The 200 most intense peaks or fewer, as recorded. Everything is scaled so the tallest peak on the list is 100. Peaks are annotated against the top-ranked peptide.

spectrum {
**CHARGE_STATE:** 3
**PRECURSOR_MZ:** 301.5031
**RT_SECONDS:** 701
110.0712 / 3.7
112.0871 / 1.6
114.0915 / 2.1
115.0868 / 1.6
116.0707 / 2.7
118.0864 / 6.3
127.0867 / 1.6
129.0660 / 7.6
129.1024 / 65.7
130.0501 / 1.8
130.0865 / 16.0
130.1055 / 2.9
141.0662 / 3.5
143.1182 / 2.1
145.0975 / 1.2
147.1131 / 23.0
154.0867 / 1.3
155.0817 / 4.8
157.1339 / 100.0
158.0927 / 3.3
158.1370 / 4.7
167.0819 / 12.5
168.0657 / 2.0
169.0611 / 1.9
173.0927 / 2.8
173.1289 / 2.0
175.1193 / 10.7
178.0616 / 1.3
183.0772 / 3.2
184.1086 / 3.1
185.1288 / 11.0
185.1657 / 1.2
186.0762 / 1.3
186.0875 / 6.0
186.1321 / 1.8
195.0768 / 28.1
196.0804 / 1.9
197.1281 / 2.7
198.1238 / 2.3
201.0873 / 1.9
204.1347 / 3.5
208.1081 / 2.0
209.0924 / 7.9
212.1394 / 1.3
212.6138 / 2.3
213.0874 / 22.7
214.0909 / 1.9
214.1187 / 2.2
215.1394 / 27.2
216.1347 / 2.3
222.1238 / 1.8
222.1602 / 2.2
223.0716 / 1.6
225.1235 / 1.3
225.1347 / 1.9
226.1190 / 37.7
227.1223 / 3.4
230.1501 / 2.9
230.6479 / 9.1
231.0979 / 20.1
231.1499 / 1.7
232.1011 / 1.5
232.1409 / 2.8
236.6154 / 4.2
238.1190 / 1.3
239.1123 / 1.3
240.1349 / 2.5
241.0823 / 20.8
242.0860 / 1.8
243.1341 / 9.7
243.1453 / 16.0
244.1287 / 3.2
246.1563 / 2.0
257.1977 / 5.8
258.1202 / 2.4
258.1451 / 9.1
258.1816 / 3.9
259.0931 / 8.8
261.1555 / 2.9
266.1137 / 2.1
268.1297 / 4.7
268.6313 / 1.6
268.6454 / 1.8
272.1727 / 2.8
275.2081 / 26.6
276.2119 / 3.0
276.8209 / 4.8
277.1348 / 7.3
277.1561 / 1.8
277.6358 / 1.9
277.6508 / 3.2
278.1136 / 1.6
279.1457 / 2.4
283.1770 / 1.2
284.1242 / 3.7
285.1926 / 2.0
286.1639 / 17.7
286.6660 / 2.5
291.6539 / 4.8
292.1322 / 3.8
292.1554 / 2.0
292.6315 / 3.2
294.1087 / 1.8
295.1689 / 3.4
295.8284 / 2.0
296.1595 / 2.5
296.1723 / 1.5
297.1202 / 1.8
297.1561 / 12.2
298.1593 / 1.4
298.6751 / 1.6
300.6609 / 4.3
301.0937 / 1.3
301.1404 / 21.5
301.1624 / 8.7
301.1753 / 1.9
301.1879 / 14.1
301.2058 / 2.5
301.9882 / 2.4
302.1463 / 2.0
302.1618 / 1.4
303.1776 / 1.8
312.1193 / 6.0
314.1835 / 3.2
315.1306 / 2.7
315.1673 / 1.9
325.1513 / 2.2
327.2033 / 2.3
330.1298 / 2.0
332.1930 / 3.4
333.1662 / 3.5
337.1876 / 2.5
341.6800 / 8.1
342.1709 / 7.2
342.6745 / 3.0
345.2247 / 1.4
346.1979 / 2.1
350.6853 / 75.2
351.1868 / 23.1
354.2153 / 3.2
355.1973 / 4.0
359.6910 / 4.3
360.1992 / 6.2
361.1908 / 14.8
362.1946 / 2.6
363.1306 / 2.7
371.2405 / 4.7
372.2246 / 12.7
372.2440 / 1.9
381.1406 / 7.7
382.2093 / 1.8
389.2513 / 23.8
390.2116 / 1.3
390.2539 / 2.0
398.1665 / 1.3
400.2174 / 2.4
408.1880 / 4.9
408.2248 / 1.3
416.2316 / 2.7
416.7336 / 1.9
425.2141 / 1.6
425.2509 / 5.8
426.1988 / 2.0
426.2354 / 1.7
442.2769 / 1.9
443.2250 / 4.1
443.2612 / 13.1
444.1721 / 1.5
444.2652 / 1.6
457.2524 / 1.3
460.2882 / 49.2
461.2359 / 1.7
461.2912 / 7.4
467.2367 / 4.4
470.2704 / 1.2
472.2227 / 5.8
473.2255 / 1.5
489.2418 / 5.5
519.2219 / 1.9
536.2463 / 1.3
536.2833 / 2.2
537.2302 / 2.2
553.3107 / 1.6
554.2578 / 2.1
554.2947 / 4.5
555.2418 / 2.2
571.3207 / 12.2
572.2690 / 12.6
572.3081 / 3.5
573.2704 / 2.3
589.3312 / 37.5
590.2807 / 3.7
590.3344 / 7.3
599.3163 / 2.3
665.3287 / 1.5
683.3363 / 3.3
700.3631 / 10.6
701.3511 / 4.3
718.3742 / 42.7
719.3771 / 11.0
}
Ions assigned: 147.11 (y1 +K); 275.21 (y2 +K); 389.25 (y3 +N); 460.29 (y4 +A); 230.65 (y4^2); 589.33 (y5 +E); 295.17 (y5^2); 718.37 (y6 +E); 359.69 (y6^2); 416.23 (y7^2 +I); 185.13 (b2 +AI); 129.10 (y1-H2O); 130.09 (y1-NH3); 257.20 (y2-H2O); 258.18 (y2-NH3); 371.24 (y3-H2O); 372.22 (y3-NH3); 442.28 (y4-H2O); 443.26 (y4-NH3); 571.32 (y5-H2O); 572.31 (y5-NH3); 286.16 (y5-H2O^2); 700.36 (y6-H2O); 701.35 (y6-NH3); 350.69 (y6-H2O^2); 296.16 (b3-H2O); 157.13 (a2); 295.83 (parent-NH3^3); 158.09 (AN-CO internal); 173.09 (EA-CO internal); 183.08 (EA-H2O internal); 186.09 (AN internal); 201.09 (EA internal); 215.14 (IE-CO internal); 225.12 (IE-H2O internal); 231.10 (EE-CO internal); 241.08 (EE-H2O internal); 243.13 (IE internal); 243.15 (NK internal); 259.09 (EE internal); 297.12 (EAN-H2O internal); 312.12 (EEA-H2O internal); 314.18 (ANK internal); 315.13 (EAN internal); 330.13 (EEA internal); 443.23 (EANK internal); 444.17 (EEAN internal); 130.11 (y1-H2O+i); 158.14 (a2+i); 231.15 (y4^2+i); 232.10 (EE-CO internal+i); 242.09 (EE-H2O internal+i); 276.21 (y2+i); 286.67 (y5-H2O^2+i); 351.19 (y6-H2O^2+i); 372.24 (y3-H2O+i); 390.25 (y3+i); 416.73 (y7^2+i); 444.27 (y4-NH3+i); 461.29 (y4+i); 590.33 (y5+i); 719.38 (y6+i)
Best candidate: AIEEANKK
Confidence in the match: confident
Mods: none | Elemental formula: C38H67N11O14 | Error: +0.6 ppm | Residues whose order the peaks leave open: none

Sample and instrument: Sample from Homo sapiens. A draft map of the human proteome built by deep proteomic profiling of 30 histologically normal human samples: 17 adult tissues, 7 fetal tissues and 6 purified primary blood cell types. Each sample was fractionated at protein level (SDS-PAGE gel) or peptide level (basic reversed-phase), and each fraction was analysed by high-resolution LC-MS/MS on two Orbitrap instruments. Protease: trypsin. Acquired with HCD fragmentation.